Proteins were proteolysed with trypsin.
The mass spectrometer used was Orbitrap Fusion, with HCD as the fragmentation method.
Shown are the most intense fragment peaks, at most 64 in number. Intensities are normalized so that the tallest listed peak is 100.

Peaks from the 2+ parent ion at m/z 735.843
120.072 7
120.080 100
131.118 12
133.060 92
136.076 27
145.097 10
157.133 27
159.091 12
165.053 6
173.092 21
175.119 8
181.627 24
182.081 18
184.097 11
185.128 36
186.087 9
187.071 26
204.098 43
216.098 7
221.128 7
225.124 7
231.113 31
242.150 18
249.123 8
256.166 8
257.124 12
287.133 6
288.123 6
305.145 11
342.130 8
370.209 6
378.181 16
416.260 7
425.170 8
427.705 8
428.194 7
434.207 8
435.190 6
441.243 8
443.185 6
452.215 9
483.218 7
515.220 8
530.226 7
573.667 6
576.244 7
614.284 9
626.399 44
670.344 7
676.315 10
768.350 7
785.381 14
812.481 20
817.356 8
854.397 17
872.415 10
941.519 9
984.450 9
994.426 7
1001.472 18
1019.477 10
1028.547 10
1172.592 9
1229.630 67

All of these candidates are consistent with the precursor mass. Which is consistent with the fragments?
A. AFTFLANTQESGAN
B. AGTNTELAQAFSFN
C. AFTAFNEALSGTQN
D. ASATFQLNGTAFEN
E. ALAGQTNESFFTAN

It's E: ALAGQTNESFFTAN.

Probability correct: 99%
Annotated peaks:
  133.060 y1
  204.098 y2
  305.145 y3
  452.215 y4
  185.128 b2
  256.166 b3
  441.243 b5
  785.381 b8
  872.415 b9
  1019.477 b10
  186.087 y2-H2O
  187.071 y2-NH3
  287.133 y3-H2O
  288.123 y3-NH3
  434.207 y4-H2O
  435.190 y4-NH3
  768.350 b8-NH3
  854.397 b9-H2O
  1001.472 b10-H2O
  157.133 a2
  145.097 int TA-CO
  173.092 int TA
  216.098 int TN
  221.128 int FT-CO
  231.113 int FT-H2O
  242.150 int LAG
  249.123 int FT
  257.124 int AGQ
  370.209 int LAGQ
  120.080 imm(F)